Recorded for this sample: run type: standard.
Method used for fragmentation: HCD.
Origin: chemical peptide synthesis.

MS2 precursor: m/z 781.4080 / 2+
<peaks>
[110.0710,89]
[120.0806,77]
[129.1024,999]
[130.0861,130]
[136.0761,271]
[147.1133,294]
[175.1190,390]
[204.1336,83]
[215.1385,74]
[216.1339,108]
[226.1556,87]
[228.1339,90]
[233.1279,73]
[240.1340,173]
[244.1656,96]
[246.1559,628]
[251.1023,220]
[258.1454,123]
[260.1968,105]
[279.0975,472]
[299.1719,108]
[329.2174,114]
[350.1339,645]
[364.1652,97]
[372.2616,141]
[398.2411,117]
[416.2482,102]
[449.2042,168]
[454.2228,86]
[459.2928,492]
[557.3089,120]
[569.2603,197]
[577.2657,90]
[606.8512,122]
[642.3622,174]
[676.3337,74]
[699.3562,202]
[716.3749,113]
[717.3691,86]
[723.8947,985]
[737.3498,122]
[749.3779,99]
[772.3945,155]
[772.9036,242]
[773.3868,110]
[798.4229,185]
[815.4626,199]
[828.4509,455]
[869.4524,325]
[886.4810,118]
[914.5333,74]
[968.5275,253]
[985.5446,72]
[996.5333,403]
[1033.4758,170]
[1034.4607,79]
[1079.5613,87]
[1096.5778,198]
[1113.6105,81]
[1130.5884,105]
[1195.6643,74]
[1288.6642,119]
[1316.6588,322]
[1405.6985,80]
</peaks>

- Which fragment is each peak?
  136.0761 is Y immonium, 175.1190 is y1, 228.1339 is int(VQ), 246.1559 is y2, 251.1023 is a2, 279.0975 is b2, 299.1719 is int(AVQ), 350.1339 is b3, 398.2411 is int(AVQV), 449.2042 is b4, 557.3089 is y11++, 577.2657 is b5, 606.8512 is y12++, 642.3622 is y13++, 676.3337 is b6, 699.3562 is y7-NH3, 716.3749 is y7, 723.8947 is y14++, 772.3945 is precursor-H2O++, 772.9036 is precursor-NH3++, 798.4229 is y8-NH3, 869.4524 is y9-NH3, 886.4810 is y9, 968.5275 is y10-NH3, 985.5446 is y10, 1096.5778 is y11-NH3, 1113.6105 is y11, 1130.5884 is b11, 1195.6643 is y12-NH3, 1288.6642 is a13, 1316.6588 is b13

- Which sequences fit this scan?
  DYAVQVAVGARGEAR - 0.99

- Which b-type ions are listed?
  b2, b3, b4, b5, b6, b11 and b13.

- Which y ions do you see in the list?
  y1, y2, y7, y9, y10, y11, y12, y13 and y14.

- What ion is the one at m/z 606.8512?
  The signal at m/z 606.8512 is annotated y12++: the last 12 residues (VQVAVGARGEAR), charge 2+.